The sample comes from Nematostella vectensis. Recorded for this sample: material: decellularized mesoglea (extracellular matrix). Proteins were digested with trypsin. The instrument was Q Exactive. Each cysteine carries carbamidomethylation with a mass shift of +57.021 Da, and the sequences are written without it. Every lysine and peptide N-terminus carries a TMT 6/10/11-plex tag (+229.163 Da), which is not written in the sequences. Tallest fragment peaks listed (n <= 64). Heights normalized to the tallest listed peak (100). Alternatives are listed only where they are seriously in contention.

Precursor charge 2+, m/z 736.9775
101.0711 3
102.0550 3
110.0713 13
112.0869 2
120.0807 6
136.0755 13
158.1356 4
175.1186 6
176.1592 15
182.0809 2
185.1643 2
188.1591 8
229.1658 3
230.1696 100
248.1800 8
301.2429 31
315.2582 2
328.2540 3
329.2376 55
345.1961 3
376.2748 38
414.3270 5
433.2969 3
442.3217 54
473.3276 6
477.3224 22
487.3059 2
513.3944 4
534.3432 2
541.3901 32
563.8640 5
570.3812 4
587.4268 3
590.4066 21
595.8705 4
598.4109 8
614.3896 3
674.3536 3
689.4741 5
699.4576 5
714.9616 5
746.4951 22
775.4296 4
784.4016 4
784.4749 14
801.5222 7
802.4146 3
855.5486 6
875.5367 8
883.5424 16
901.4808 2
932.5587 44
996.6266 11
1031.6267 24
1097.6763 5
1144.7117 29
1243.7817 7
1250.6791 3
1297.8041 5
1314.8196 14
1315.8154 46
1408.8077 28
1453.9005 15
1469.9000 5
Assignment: VLVGEGVLTK 0.99
Formula: C62[13C]8H123N13[15N]2O18
Calculated mass: 1471.9380 Da
Error: +1.7 ppm
Cleavages seen: 9 of 9
Source protein: Pleckstrin homology domain-containing family F member 2 (NEMVEDRAFT_v1g229912, A7SCW3)
Taxon: Nematostella vectensis
Neutral mass: 1471.940 Da
Residues the ladder does not order: none
Annotated peaks:
376.2748 y1 +K
477.3224 y2 +T
590.4066 y3 +L
689.4741 y4 +V
746.4951 y5 +G
875.5367 y6 +E
932.5587 y7 +G
1031.6267 y8 +V
1144.7117 y9 +L
329.2376 b1 +V
442.3217 b2 +L
541.3901 b3 +V
598.4109 b4 +G
784.4749 b6 +EG
883.5424 b7 +V
996.6266 b8 +L
1097.6763 b9 +T
301.2429 a1
414.3270 a2
513.3944 a3
855.5486 a7
102.0550 imm(E)
230.1696 cleaved tag